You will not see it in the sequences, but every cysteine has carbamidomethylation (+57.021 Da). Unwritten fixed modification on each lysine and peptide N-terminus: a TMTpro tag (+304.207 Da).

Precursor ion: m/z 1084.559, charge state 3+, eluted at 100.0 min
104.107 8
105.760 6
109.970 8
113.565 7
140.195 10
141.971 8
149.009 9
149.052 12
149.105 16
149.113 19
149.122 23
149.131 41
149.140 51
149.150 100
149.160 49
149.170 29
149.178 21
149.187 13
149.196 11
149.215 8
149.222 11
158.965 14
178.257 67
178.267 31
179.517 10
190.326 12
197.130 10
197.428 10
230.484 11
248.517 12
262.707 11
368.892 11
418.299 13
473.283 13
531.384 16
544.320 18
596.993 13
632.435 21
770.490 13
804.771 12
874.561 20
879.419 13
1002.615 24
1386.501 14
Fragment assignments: b6 1002.62, b3 632.44, b5 874.56, y5 544.32, b2 531.38, b1 418.30, y4 473.28, y7 770.49
Leading candidate: LLTLEQPQGDSMM[Oxidation]TCEQAQLLANLAR (confidence 0.50); alternatively LLTLEQPQGDSM[Oxidation]MTCEQAQLLANLAR (confidence 0.40)
Source protein: Catechol O-methyltransferase domain-containing protein 1 (Comtd1, Q8BIG7) | Position in protein: 74-99 | Organism: Mus musculus | Neutral mass: 3250.655 Da

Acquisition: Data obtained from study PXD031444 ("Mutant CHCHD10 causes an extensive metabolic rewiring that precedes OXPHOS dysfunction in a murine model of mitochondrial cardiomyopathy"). The biological material was derived from Mus musculus. The sample: material: heart. The enzyme used for digestion was trypsin. MS/MS on Orbitrap Fusion Lumos, fragmentation by HCD.